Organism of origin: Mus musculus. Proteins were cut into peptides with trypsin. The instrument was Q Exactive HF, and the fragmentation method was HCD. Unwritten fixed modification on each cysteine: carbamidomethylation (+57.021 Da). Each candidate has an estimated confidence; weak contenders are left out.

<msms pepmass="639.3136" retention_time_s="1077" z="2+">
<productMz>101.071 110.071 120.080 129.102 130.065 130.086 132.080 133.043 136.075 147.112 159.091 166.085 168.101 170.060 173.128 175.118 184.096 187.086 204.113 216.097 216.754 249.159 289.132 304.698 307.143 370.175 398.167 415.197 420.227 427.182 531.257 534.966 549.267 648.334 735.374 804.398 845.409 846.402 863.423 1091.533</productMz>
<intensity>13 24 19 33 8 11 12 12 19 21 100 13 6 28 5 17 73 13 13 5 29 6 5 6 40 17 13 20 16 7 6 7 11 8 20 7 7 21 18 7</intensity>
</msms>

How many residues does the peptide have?
9 residues long.

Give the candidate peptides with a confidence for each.
WK(succ)QSVELCK
Conf.: 99%
Also possible: none found

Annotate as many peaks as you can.
159.091 -> imm(W), 307.143 -> y2, 129.102 -> y1-H2O, 147.112 -> y1, 846.402 -> y7-NH3, 735.374 -> y6, 415.197 -> b2, 863.423 -> y7, 420.227 -> y3, 101.071 -> imm(Q), 398.167 -> b2-NH3, 133.043 -> imm(C(cam)), 130.086 -> y1-NH3, 549.267 -> y4, 648.334 -> y5, 1091.533 -> y8, 845.409 -> y7-H2O, 531.257 -> y4-H2O, 289.132 -> y2-H2O, 216.097 -> QS internal

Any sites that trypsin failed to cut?
No.

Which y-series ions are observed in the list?
y1, y2, y3, y4, y5, y6, y7 and y8.

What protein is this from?
Clathrin heavy chain 1 (Cltc, Q68FD5), residues 1521 to 1529; it is shared, with other genes numbering 1.

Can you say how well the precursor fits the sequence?
theoretical_mz=639.3134; error=+0.4 ppm.